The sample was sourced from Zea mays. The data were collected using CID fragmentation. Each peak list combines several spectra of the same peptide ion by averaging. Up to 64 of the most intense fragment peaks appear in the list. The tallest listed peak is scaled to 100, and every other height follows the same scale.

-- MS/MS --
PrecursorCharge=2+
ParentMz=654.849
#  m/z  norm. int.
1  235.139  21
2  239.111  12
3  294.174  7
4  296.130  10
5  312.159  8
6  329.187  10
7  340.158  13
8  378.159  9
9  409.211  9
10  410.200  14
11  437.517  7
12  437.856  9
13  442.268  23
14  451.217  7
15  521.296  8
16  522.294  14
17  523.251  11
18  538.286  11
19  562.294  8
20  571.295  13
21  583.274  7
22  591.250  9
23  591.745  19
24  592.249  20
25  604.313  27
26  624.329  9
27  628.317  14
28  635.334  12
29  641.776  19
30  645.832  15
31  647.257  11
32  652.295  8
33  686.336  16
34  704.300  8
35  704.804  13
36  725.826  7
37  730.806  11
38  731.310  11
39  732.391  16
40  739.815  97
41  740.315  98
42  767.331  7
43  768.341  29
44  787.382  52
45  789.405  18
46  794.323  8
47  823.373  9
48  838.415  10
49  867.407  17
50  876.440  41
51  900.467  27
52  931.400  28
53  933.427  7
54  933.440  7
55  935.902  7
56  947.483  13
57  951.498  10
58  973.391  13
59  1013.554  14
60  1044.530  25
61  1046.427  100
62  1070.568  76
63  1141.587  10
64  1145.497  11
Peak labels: 329.187 y3 +PGR, 442.268 y4 +L, 686.336 y6 +ED, 787.382 y7 +T, 900.467 y8 +L, 1013.554 y9 +L, 1070.568 y10 +G, 604.313 y11^2 +H, 239.111 b2 +TH, 296.130 b3 +G, 409.211 b4 +L, 522.294 b5 +L, 867.407 b8 +TED, 312.159 y3-17, 645.832 p-18^2
Matches:
#1 THGLLTEDLPGR - 99%
Mods: none
Calculated monoisotopic mass: 1307.6834 Da
Backbone bonds with an ion: 8 of 11
Residues the ladder does not order: E7-D8, P10-R12